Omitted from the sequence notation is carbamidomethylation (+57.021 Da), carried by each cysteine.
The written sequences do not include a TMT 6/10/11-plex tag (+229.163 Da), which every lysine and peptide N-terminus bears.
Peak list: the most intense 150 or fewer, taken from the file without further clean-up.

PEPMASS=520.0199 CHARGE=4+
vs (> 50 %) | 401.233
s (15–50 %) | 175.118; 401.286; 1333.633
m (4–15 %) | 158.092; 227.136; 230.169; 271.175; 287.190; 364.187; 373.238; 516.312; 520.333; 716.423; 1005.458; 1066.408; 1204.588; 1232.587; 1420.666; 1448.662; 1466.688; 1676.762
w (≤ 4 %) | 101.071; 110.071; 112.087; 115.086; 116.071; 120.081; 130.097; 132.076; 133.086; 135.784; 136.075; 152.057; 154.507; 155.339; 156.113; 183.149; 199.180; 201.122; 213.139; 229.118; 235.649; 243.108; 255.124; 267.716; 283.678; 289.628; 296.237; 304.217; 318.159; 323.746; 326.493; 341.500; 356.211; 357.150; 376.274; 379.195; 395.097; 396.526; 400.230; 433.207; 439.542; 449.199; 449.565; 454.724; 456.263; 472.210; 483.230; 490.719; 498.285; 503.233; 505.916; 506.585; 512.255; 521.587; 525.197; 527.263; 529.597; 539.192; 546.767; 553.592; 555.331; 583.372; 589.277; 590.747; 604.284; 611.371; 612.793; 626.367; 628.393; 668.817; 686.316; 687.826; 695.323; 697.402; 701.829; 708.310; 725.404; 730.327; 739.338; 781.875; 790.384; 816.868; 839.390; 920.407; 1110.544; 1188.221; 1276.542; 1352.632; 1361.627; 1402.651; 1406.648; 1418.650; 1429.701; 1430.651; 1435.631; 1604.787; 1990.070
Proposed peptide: GNPLNQNLNESLDILR with a calcium ion in place of two protons (+37.947 Da); the site is not settled [0.90]
From protein: ELMO domain-containing protein (NEMVEDRAFT_v1g171873, A7SLG8) | Neutral mass: 2076.050 Da
Fragment assignments:
m/z 175.118: y1 +R
m/z 401.286: y3 +IL
m/z 516.312: y4 +D
m/z 716.423: y6 +SL
m/z 1110.544: y9 +LNE(ca)
m/z 612.793: y10++ +N
m/z 1352.632: y11 +Q
m/z 1466.688: y12 +N
m/z 790.384: y13++ +L
m/z 287.190: b1 +G
m/z 401.233: b2 +N
m/z 498.285: b3 +P
m/z 611.371: b4 +L
m/z 725.404: b5 +N
m/z 1361.627: b10
m/z 1448.662: b11 +S
m/z 1676.762: b13 +LD
m/z 158.092: y1-NH3
m/z 271.175: y2-NH3
m/z 433.207: y7-H2O++
m/z 490.719: y8-NH3++
m/z 546.767: y9-H2O++
m/z 604.284: y10-NH3++
m/z 781.875: y13-NH3++
m/z 1430.651: b11-H2O
m/z 373.238: a2
m/z 583.372: a4
m/z 1333.633: a10
m/z 1420.666: a11
m/z 201.122: internal SL
m/z 229.118: internal LD
m/z 243.108: internal NQ
m/z 357.150: internal NQN
m/z 101.071: Q immonium
m/z 112.087: R-NH3 immonium
m/z 230.169: cleaved tag

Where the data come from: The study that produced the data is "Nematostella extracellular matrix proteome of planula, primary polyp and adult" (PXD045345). Sample from Nematostella vectensis. Experimental condition: material: decellularized mesoglea (extracellular matrix). Enzyme: trypsin. MS used: Q Exactive.